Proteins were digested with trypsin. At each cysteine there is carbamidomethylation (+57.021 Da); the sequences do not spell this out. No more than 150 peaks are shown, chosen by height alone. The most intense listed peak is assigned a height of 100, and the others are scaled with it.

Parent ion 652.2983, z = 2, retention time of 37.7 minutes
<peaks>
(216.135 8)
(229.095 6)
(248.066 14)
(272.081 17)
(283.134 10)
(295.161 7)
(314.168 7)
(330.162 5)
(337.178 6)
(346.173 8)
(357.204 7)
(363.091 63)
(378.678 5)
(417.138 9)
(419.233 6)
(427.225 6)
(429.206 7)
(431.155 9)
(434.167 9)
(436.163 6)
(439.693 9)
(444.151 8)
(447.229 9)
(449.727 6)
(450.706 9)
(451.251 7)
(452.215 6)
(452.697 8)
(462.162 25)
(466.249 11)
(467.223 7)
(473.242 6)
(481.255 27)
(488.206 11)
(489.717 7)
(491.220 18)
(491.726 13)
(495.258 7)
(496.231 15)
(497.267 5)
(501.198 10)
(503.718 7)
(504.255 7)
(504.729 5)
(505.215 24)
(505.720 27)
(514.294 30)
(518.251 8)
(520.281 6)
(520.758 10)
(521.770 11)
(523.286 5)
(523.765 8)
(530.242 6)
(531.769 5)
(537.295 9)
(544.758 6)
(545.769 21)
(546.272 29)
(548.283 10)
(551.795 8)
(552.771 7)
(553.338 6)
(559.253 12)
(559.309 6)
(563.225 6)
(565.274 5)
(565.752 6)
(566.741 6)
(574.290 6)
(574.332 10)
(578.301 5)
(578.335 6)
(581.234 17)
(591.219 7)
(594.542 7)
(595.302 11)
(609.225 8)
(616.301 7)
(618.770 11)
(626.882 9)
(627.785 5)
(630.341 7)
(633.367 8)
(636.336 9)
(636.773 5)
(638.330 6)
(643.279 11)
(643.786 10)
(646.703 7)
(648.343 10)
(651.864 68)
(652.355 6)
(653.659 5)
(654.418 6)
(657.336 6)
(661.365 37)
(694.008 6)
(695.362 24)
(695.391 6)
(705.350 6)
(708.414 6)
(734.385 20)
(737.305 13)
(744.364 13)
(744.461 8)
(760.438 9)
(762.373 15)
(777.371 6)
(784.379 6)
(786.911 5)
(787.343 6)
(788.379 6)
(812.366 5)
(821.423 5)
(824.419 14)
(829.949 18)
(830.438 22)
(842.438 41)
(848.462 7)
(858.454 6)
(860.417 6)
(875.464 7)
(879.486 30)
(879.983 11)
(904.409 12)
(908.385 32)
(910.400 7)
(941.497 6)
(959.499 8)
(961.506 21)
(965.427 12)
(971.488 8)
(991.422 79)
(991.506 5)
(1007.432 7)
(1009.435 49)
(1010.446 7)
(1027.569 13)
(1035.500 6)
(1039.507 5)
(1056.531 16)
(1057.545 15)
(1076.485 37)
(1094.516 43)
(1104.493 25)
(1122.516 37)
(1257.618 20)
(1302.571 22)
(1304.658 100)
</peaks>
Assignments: 295.16 is y2, 695.36 is y6, 842.44 is y7, 941.50 is y8, 1056.53 is y9, 248.07 is b2, 363.09 is b3, 462.16 is b4, 609.23 is b5, 908.39 is b8, 1009.44 is b9, 505.22 is b9++, 1122.52 is b10, 824.42 is y7-H2O, 1039.51 is y9-NH3, 444.15 is b4-H2O, 591.22 is b5-H2O, 991.42 is b9-H2O, 1104.49 is b10-H2O, 434.17 is a4, 581.23 is a5, 1094.52 is a10, 643.28 is parent-H2O++, 447.23 is internal FKGN, 505.72 is b9++ iso1, 643.79 is parent-H2O++ iso1, 1010.45 is b9 iso1
Top candidate: SCDVFKGNTLY
Estimated probability: 99%
Modifications: only the fixed ones
Monoisotopic mass: 1302.5914 Da
Share of listed intensity explained: 31%
Backbone bonds with an ion: 7 of 10
Measured neutral mass: 1302.582 Da